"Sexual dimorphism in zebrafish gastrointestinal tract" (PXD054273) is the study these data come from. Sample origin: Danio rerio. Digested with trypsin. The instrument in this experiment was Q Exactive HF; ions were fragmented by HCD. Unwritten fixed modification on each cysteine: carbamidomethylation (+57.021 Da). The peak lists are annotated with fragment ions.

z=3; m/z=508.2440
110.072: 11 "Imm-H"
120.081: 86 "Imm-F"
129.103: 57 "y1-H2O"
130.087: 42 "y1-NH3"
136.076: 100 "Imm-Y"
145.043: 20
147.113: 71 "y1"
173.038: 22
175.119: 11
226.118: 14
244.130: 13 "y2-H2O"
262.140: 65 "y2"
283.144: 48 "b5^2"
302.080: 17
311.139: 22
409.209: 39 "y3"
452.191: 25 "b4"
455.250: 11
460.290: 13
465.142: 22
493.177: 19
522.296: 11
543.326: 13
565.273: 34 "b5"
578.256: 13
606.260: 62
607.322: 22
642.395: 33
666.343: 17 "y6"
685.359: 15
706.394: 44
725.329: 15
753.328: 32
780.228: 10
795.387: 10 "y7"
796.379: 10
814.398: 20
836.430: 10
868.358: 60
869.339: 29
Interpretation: HNAEIYESAVFDK [firm, 99%]
Molecular formula: C68H99N17O23 | Explained intensity: 52% | Backbone bonds with an ion: 7 of 12 | Protein match: H-2 class II histocompatibility antigen, E-S beta chain isoform X1 (mhc2d4b, A0A1L1QZR0) | Organism: Danio rerio | Precursor neutral mass: 1521.710 Da | Residues the ladder does not order: H1-E4, S8-V10